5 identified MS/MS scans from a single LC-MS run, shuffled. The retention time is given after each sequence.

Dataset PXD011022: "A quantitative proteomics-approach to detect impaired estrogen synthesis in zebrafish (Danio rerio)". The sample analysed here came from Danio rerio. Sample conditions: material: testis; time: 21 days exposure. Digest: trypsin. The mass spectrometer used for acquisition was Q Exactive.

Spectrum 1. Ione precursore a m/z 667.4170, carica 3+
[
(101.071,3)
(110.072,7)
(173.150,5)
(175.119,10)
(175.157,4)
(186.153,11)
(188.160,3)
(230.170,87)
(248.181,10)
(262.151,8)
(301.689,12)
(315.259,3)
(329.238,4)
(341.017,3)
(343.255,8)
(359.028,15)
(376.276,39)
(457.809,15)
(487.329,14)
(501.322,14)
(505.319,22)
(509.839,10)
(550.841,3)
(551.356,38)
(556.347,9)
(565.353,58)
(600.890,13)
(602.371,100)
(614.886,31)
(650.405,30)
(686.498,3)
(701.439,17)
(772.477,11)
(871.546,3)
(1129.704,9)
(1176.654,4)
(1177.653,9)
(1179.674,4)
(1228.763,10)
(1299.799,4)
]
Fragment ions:
376.276: y1 +K[+229.1629]
505.319: y2 +E
602.371: y3 +P
301.689: y3 2+
701.439: y4 +V
772.477: y5 +A
871.546: y6 +V
329.238: b1 +[+229.1629]-V
686.498: b2 +K[+229.1629]
457.809: b4 2+ +VE
501.322: b5 2+ +S
1129.704: b6 +Q
565.353: b6 2+
1228.763: b7 +V
614.886: b7 2+
1299.799: b8 +A
650.405: b8 2+
556.347: b6-H2O 2+
101.071: imm(Q)
230.170: whole tag
Call: [+229.1629]-VK[+229.1629]VESQVAVPEK[+229.1629], very high
tR = 21.5 min

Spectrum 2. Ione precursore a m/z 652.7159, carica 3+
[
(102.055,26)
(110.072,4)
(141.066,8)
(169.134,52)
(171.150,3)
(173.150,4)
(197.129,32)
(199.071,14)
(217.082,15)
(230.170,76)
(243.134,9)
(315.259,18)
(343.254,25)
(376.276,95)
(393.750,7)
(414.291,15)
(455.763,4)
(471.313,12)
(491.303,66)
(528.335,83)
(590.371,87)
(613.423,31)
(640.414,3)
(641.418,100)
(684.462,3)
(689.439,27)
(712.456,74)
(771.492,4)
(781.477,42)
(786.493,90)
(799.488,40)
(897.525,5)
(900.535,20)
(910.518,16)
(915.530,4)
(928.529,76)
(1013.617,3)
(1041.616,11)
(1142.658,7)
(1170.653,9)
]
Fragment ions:
376.276: y1 +K[+229.1629]
491.303: y2 +D
590.371: y3 +V
689.439: y4 +V
786.493: y5 +P
393.750: y5 2+
915.530: y6 +E
343.254: b1 +[+229.1629]-I
414.291: b2 +A
471.313: b3 +G
528.335: b4 +G
641.418: b5 +L
712.456: b6 +A
799.488: b7 +S
928.529: b8 +E
1041.616: b9 +L
1170.653: b10 +E
897.525: y6-H2O
781.477: b7-H2O
910.518: b8-H2O
315.259: a1
613.423: a5
684.462: a6
771.492: a7
900.535: a8
1013.617: a9
1142.658: a10
169.134: int. PV-CO
197.129: int. PV
199.071: int. SE-H2O
217.082: int. SE
243.134: int. EL
102.055: imm(E)
230.170: whole tag
Call: [+229.1629]-IAGGLASELEPVVDK[+229.1629], very high
tR = 75.0 min

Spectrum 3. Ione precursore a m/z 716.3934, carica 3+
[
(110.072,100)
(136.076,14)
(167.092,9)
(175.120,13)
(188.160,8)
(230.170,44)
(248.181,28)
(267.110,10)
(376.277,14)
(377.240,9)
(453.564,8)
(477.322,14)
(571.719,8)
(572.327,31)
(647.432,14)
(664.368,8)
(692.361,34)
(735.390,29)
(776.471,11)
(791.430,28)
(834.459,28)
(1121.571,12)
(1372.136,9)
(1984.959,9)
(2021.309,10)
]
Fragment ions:
376.277: y1 +K[+229.1629]
477.322: y2 +T
647.432: y4 +AV
776.471: y5 +E
572.327: b3 +[+229.1629]-NID
735.390: b4 +Y
834.459: b5 +V
1121.571: b8 +AES
267.110: int. HE
110.072: imm(H)
136.076: imm(Y)
230.170: whole tag
Call: [+229.1629]-NIDYVAESIHEAVTK[+229.1629], very high
tR = 77.1 min

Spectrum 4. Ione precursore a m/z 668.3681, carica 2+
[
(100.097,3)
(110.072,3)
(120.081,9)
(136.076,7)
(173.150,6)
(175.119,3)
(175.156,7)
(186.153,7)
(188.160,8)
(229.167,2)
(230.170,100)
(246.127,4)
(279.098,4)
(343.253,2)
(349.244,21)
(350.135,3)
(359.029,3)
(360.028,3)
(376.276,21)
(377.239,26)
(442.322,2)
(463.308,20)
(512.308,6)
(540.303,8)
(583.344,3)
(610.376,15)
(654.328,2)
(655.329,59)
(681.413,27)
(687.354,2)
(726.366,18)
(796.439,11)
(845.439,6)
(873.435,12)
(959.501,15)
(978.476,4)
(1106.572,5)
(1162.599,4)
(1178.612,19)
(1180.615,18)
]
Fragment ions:
376.276: y1 +K[+229.1629]
463.308: y2 +S
610.376: y3 +F
681.413: y4 +A
796.439: y5 +D
959.501: y6 +Y
377.239: b1 +[+229.1629]-F
540.303: b2 +Y
655.329: b3 +D
726.366: b4 +A
873.435: b5 +F
349.244: a1
512.308: a2
845.439: a5
279.098: int. YD
350.135: int. YDA
120.081: imm(F)
136.076: imm(Y)
230.170: whole tag
Call: [+229.1629]-FYDAFSK[+229.1629], very high
tR = 53.9 min

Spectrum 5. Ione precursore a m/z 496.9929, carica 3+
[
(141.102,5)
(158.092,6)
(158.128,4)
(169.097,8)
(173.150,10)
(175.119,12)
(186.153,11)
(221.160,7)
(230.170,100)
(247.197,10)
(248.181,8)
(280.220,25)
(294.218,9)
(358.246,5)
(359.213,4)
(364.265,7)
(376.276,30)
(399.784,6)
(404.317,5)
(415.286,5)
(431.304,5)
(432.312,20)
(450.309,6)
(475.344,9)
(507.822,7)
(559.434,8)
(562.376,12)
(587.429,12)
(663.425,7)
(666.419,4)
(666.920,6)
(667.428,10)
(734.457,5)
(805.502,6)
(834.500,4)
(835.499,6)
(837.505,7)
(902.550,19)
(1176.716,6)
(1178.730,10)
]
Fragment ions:
376.276: y1 +K[+229.1629]
475.344: y2 +V
562.376: y3 +S
663.425: y4 +T
734.457: y5 +A
805.502: y6 +A
902.550: y7 +P
587.429: b1 +[+229.1629]-K[+229.1629]
294.218: b1 2+
507.822: b6 2+
559.434: a1
230.170: whole tag
Call: [+229.1629]-K[+229.1629]PAATSVK[+229.1629], very high
tR = 8.3 min